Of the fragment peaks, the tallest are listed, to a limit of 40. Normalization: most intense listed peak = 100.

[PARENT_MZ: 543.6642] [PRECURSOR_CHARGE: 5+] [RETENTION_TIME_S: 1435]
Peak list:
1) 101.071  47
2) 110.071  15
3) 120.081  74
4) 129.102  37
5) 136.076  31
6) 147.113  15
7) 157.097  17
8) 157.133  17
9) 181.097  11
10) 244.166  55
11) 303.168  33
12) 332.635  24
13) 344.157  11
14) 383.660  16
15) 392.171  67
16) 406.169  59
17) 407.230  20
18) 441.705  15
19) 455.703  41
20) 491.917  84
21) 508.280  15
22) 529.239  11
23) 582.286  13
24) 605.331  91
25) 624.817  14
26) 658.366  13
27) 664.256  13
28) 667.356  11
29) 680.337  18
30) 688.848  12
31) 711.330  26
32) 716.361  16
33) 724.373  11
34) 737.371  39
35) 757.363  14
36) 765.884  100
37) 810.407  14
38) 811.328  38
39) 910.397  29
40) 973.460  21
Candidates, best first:
#1 HSHMNGFVFNGQRPLDGSQPTYPK, probability 90%
Molecular formula: C120H176N36O35S
Monoisotopic mass: 2713.2820 Da
Mass error: +1.0 ppm
Intensity explained: 55%
Bond coverage: 9 of 23
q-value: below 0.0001
Protein: Sulfatase (Amuc_1074, B2UR15)
Species: Akkermansia muciniphila
Residues whose order the peaks leave open: H1-G6, N10-Q19
Fragment ions: {"147.113": "y1", "244.166": "y2", "407.230": "y3", "508.280": "y4", "605.331": "y5", "303.168": "y5++", "664.256": "b6", "332.635": "b6++", "811.328": "b7", "406.169": "b7++", "910.397": "b8", "455.703": "b8++", "529.239": "b9++", "129.102": "y1-H2O", "716.361": "y6-NH3", "101.071": "immonium Q", "110.071": "immonium H", "120.081": "immonium F", "136.076": "immonium Y"}

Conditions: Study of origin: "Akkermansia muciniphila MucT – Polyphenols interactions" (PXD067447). Taxonomy: Akkermansia muciniphila ATCC BAA-835. The sample: strain: MucT (ATCC BAA-835); material: cells; medium: basal medium; treatment: vehicle control; time: 12 h. Peptides were produced with trypsin as the protease. Instrument used: Orbitrap Exploris 480. Fragmentation used: HCD.